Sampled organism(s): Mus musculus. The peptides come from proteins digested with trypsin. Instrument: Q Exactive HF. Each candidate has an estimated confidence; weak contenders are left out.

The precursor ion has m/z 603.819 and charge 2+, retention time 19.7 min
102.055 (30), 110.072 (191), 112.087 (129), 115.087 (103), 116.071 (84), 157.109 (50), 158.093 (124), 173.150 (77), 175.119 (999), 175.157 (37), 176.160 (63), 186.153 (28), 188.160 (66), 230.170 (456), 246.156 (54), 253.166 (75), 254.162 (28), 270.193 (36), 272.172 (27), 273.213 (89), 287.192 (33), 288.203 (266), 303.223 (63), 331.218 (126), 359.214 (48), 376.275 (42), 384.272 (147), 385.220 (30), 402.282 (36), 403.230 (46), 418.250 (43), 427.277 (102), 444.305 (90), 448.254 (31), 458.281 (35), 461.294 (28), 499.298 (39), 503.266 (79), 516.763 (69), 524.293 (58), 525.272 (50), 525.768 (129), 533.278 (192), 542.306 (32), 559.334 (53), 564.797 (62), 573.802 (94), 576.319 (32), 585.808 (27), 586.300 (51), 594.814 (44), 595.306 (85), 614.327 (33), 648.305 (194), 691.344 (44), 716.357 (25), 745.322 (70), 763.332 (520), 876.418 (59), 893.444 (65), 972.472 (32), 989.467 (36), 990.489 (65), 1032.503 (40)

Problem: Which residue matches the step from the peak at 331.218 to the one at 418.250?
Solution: Spacing 87.032 -> serine (S), residue mass 87.032.

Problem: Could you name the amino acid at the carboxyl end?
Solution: Arginine (R).

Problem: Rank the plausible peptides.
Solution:
#1 (+229.16)-TSDDDLRR	99%

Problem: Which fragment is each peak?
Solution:
| m/z | ion |
|---|---|
| 175.119 | y1 |
| 444.305 | y3 |
| 559.334 | y4 |
| 331.218 | b1 |
| 418.250 | b2 |
| 533.278 | b3 |
| 648.305 | b4 |
| 763.332 | b5 |
| 876.418 | b6 |
| 516.763 | b7²⁺ |
| 157.109 | y1-H2O |
| 158.093 | y1-NH3 |
| 427.277 | y3-NH3 |
| 542.306 | y4-NH3 |
| 745.322 | b5-H2O |
| 303.223 | a1 |
| 594.814 | p-H2O²⁺ |
| 595.306 | p-NH3²⁺ |
| 270.193 | int LR |
| 385.220 | int DLR |
| 112.087 | immonium R-NH3 |
| 230.170 | tag ion |

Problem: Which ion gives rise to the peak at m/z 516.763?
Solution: The ion b7²⁺ gives the peak at m/z 516.763; it corresponds to the first 7 residues (TSDDDLR), charge 2+.

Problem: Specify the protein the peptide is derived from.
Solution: Myotubularin (Mtm1, Q9Z2C5), residues 208 to 215; the same sequence is also encoded elsewhere (other genes: 2).

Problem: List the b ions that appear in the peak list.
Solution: b1, b2, b3, b4, b5, b6 and b7.

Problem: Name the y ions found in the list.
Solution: y1, y3 and y4.